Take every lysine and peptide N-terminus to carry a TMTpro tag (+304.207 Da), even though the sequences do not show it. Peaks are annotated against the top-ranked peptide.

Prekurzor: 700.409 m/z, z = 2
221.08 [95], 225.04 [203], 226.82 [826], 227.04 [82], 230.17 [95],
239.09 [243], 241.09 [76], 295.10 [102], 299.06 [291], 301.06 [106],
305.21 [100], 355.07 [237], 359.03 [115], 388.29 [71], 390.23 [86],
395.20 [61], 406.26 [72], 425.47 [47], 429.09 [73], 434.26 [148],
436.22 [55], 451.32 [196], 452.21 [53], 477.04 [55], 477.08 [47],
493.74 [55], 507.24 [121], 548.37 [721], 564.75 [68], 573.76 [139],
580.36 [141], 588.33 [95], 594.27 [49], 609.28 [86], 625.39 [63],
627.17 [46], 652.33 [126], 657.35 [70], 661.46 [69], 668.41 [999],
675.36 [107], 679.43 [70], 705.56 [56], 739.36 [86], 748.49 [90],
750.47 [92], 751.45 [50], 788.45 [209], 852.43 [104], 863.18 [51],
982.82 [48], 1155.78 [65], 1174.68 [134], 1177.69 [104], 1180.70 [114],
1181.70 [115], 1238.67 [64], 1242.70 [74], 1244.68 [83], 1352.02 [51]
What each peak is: {"451.32": "y1", "548.37": "y2", "661.46": "y3", "748.49": "y4", "434.26": "b1", "652.33": "b3", "739.36": "b4", "588.33": "b3-CH4SO", "675.36": "b4-CH4SO", "788.45": "b5-CH4SO", "406.26": "a1", "668.41": "prec-CH4SO(2+)", "305.21": "tag ion"}
ID: EM[+15.9949]ASLPK - 0.99
Modifications: oxidation on M2; Elemental formula: C49[13C]14H108N10[15N]4O18S; Theoretical neutral mass: 1398.8038 Da; Bonds covered: 5 of 6; Protein's organism: Bdellovibrio bacteriovorus; Precursor neutral mass: 1398.803 Da; Order taken from the database: M2-A3

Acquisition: Biological source: Bdellovibrio bacteriovorus HD100. Sample conditions: strain: HD100 and K-12 MG1655; material: cell pellet; genotype: wild type; medium: Ca/HEPES buffer. Proteolytic enzyme: trypsin. Data were collected on Orbitrap Fusion Lumos.